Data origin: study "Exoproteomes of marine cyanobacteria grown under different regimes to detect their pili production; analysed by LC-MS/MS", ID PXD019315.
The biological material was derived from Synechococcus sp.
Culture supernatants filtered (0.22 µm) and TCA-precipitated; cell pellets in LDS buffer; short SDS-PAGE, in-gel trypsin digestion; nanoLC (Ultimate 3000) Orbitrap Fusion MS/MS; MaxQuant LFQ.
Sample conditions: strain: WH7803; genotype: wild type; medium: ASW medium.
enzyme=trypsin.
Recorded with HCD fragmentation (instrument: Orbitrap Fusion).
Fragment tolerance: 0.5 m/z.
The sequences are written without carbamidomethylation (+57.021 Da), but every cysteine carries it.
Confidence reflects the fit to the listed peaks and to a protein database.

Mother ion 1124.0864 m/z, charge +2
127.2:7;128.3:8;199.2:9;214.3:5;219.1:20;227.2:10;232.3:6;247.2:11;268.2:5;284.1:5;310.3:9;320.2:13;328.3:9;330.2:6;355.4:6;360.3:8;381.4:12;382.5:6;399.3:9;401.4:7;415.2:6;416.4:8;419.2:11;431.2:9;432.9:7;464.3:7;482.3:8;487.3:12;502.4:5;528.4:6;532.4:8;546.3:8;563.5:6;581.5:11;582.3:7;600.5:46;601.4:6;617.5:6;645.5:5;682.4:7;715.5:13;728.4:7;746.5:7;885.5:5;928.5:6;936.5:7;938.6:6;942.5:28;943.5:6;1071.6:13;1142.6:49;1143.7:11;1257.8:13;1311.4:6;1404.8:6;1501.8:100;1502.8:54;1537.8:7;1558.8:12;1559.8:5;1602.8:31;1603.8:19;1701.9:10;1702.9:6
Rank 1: LLTAM[+15.9949]VTPFDAEGAVDLALAGR
Confidence: secure, 99%
Modifications: oxidation on M5; Theoretical neutral mass: 2246.1617 Da; Share of listed intensity explained: 68%; Bonds covered: 17 of 21; Observed mass: 2246.158 Da
Fragment assignments: 232.3 = y2 | 416.4 = y4 | 487.3 = y5 | 600.5 = y6 | 715.5 = y7 | 885.5 = y9 | 942.5 = y10 | 1071.6 = y11 | 1142.6 = y12 | 1257.8 = y13 | 1404.8 = y14 | 1501.8 = y15 | 1602.8 = y16 | 1701.9 = y17 | 227.2 = b2 | 328.3 = b3 | 399.3 = b4 | 546.3 = b5 | 645.5 = b6 | 746.5 = b7 | 310.3 = b3-H2O | 381.4 = b4-H2O | 528.4 = b5-H2O | 728.4 = b7-H2O | 199.2 = a2 | 617.5 = a6 | 601.4 = y6 iso1 | 943.5 = y10 iso1 | 1143.7 = y12 iso1 | 1502.8 = y15 iso1 | 1603.8 = y16 iso1 | 1702.9 = y17 iso1